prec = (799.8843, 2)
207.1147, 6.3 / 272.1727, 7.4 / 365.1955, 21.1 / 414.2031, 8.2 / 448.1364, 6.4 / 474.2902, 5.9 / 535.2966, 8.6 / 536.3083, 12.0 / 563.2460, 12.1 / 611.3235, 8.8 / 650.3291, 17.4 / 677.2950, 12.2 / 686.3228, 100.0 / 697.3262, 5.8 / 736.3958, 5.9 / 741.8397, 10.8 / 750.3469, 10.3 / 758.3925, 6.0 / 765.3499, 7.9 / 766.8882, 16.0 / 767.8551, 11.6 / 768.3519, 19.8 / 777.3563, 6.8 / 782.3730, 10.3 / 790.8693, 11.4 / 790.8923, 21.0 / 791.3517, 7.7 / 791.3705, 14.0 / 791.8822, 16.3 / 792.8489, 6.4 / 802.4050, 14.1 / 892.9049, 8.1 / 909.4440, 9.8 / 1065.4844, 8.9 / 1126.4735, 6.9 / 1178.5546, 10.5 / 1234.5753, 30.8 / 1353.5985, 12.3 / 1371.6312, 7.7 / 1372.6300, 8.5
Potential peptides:
1. VQHGIDDSSDAVEVK | firm, 99%
Molecular formula: C66H107N19O27; Theoretical neutral mass: 1597.7584 Da; Protein match: Brevican core protein (BCAN, Q96GW7); Protein's organism: Homo sapiens; Measured neutral mass: 1597.754 Da; Peptide ends: one end was not made by the enzyme; Residues whose order the peaks leave open: G4-I5, S8-A11, V12-E13, V14-K15
Interpreted peaks: b3+ (365.1955) | y4+ (474.2902) | b5+ (535.2966) | b11++ (563.2460) | b6+ (650.3291) | b13++ (677.2950) | y13++ (686.3228) | y14-NH3++ (741.8397) | y14++ (750.3469) | b7+ (765.3499) | p-H2O++ (790.8923) | p-NH3++ (791.3705) | y12+ (1234.5753) | b13+ (1353.5985) | y13+ (1371.6312) | y13+ M+1 (1372.6300)

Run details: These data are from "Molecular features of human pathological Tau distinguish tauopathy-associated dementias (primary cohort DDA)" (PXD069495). The sample analysed here came from Homo sapiens. Sample conditions: material: cerebral cortex; clinical group: chronic traumatic encephalopathy; extract: sarkosyl-insoluble fraction. Digestion of the proteins employed trypsin. Instrument = timsTOF Pro.